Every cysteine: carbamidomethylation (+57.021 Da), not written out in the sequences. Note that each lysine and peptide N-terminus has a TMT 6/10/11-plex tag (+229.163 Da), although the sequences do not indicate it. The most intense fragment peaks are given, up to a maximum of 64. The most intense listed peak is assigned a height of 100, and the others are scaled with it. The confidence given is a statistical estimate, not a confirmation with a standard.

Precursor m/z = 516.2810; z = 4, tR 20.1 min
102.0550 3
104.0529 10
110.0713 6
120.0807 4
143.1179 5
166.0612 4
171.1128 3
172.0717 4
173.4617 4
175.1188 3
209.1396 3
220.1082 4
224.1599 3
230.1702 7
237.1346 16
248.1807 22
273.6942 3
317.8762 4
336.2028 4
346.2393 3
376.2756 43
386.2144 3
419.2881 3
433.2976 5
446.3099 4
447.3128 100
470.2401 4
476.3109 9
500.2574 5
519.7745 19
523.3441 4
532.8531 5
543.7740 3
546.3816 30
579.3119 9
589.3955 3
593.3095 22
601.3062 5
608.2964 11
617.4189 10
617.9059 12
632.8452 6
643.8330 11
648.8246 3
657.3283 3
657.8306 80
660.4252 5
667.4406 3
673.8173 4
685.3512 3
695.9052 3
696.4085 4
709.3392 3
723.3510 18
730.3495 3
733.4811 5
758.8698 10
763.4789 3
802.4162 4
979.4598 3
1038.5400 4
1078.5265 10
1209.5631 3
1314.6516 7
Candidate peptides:
- VHVTQEDFEMAVAK | 99%
Molecular formula: C86[13C]8H150N20[15N]2O27S
Error: -1.0 ppm
Backbone bonds with an ion: 7 of 13
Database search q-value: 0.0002
From protein: 26S proteasome regulatory subunit 8 (PSMC5, P62195)
Organism: Homo sapiens
Order not fixed by the main ion series: V1-D7
Peak annotations: 376.2756 -> y1 | 447.3128 -> y2 | 224.1599 -> y2²⁺ | 546.3816 -> y3 | 273.6942 -> y3²⁺ | 617.4189 -> y4 | 1038.5400 -> b7 | 519.7745 -> b7²⁺ | 593.3095 -> b8²⁺ | 1314.6516 -> b9 | 657.8306 -> b9²⁺ | 723.3510 -> b10²⁺ | 758.8698 -> b11²⁺ | 648.8246 -> b9-H2O²⁺ | 143.1179 -> AV-CO internal | 171.1128 -> AV internal | 209.1396 -> HV-CO internal | 237.1346 -> HV internal | 102.0550 -> imm. E | 104.0529 -> imm. M | 110.0713 -> imm. H | 120.0807 -> imm. F | 230.1702 -> intact tag

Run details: The sample was obtained from Homo sapiens. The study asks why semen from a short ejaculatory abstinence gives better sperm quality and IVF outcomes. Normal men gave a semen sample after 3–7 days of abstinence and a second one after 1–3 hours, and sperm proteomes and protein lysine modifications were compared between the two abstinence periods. Recorded for this sample: material: sperm from semen; clinical group: normal. Protease for the digest: trypsin. MS instrument: Orbitrap Fusion | fragmentation: HCD.